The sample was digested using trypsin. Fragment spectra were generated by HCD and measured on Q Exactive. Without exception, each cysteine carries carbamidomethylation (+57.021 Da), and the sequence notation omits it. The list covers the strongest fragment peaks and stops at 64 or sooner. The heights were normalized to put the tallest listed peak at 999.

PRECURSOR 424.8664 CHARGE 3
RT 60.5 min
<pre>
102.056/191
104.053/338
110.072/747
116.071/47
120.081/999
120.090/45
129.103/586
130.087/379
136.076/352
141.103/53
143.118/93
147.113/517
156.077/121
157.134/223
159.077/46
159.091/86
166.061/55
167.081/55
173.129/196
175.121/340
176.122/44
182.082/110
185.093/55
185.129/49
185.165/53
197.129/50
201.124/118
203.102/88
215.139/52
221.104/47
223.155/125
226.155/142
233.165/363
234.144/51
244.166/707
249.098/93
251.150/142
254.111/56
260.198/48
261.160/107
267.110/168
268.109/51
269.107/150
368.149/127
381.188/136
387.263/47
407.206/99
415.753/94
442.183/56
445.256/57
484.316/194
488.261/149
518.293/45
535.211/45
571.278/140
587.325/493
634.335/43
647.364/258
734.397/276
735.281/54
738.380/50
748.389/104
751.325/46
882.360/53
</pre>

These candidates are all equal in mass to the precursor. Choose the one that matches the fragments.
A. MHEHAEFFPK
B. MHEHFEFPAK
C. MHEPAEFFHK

The answer is A. Compare the matched b and y ions: 9 for A, 6 for B and 3 for C.

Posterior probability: 99%
Fragment ions: y1 = 147.113, y2 = 244.166, y6 = 738.380, y9++ = 571.278, y9+++ = 381.188, b2 = 269.107, b4 = 535.211, b4++ = 268.109, b6++ = 368.149, b7 = 882.360, y1-H2O = 129.103, y1-NH3 = 130.087, y2-H2O = 226.155, E immonium = 102.056, M immonium = 104.053, H immonium = 110.072, F immonium = 120.081